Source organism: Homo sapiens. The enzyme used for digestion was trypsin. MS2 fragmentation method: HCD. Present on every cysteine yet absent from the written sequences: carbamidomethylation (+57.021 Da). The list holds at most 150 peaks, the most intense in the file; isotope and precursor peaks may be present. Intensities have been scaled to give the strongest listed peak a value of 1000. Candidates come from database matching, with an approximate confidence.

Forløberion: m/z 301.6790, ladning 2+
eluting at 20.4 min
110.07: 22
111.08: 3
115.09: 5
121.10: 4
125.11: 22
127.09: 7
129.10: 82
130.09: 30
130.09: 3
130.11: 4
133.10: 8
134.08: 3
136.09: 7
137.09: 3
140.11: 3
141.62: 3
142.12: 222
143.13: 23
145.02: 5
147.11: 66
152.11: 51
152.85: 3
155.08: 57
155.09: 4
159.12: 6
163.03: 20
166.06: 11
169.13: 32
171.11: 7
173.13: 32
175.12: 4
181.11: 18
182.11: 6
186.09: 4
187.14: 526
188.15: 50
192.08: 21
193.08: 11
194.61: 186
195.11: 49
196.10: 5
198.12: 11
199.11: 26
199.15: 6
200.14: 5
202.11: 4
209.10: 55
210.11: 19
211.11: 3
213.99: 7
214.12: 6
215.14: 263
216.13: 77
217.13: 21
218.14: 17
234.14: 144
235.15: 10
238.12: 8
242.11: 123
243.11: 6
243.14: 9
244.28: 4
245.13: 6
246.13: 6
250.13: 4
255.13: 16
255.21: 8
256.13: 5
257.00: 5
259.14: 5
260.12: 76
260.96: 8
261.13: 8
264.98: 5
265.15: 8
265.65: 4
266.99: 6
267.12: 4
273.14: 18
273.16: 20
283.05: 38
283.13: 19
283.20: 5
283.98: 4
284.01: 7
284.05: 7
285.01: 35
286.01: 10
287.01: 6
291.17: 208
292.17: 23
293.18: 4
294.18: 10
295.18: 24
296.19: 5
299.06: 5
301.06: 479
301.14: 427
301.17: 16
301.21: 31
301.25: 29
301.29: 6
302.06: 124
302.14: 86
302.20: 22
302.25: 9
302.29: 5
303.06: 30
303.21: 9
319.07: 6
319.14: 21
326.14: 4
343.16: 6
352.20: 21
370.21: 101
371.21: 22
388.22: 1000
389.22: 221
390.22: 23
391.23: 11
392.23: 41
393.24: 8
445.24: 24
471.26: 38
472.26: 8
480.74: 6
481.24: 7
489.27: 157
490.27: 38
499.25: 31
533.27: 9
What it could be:
* ITPGSK (80%)
* LTPGSK (15%)
These differ only by I and L, which have the same mass.
Peak assignments (first sequence): y4 at 388.22 | a2 at 187.14 | b2 at 215.14 | y4+i at 389.22 | y3 at 291.17 | y4(2+) at 194.61 | y5 at 489.27 | y2 at 234.14 | int. PGS at 242.11 | y4-18 at 370.21 | y1-18 at 129.10 | y2-18 at 216.13 | y1 at 147.11 | int. PG at 155.08 | a2+i at 188.15 | y4(2+)+i at 195.11 | y5-18 at 471.26 | y5+i at 490.27 | y1-17 at 130.09 | int. TP at 199.11 | y4+2i at 390.22 | y3+i at 292.17 | y4-18+i at 371.21 | y2-18+i at 217.13 | y3-18 at 273.16 | y2+i at 235.15 | b3-18 at 294.18 | y5-18+i at 472.26 | int. PG-28 at 127.09 | int. TP-28 at 171.11 | int. PGS+i at 243.11 | int. TPGS at 343.16 | int. TPG at 256.13 | y1-18+i at 130.11